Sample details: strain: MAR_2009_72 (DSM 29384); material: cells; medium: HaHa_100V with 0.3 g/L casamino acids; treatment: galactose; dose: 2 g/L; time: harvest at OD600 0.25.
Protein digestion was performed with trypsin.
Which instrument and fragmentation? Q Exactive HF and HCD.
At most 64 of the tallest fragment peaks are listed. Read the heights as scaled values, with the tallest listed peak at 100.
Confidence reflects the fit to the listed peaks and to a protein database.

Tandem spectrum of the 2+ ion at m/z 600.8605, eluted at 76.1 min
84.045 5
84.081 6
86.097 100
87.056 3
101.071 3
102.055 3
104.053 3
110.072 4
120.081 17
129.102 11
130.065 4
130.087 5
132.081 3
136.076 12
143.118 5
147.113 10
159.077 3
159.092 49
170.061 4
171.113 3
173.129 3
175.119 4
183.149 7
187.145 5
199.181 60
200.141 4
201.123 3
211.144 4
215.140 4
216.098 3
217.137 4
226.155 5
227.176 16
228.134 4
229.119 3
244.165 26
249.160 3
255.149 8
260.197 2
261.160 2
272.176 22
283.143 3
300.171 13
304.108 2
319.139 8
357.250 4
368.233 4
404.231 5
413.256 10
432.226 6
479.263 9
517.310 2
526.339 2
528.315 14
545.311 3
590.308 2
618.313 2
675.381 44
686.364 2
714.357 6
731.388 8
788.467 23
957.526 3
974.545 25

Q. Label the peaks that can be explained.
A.
- 86.097: Imm-L/I
- 199.181: a2+
- 159.092: Imm-W
- 675.381: y6+
- 244.165: y2+
- 974.545: y8+
- 788.467: y7+
- 272.176: internal IW-CO
- 120.081: Imm-F
- 227.176: b2+
- 528.315: y5+
- 300.171: internal IW
- 129.102: y1-H2O+
- 413.256: b3+
- 147.113: y1+
- 479.263: y8-NH3++
- 319.139: internal FGN
- 183.149: internal LP-CO
- 84.081: Imm-K-NH3
- 432.226: internal LFGN
- 226.155: y2-H2O+
- 130.087: y1-NH3+
- 357.250: y3+
- 200.141: internal NL-CO
- 228.134: internal NL
- 211.144: internal LP
- 957.526: y8-NH3+
- 87.056: Imm-N
- 261.160: internal LF
- 526.339: b4+

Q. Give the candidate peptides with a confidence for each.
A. LIWLFGNLPK (99%)

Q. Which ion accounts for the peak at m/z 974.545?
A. The m/z 974.545 peak is y8+, meaning the last 8 residues (WLFGNLPK), charge 1+.

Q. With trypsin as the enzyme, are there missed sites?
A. Count: 0.

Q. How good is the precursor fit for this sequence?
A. Error in ppm: -0.2 (calculated m/z 600.8606).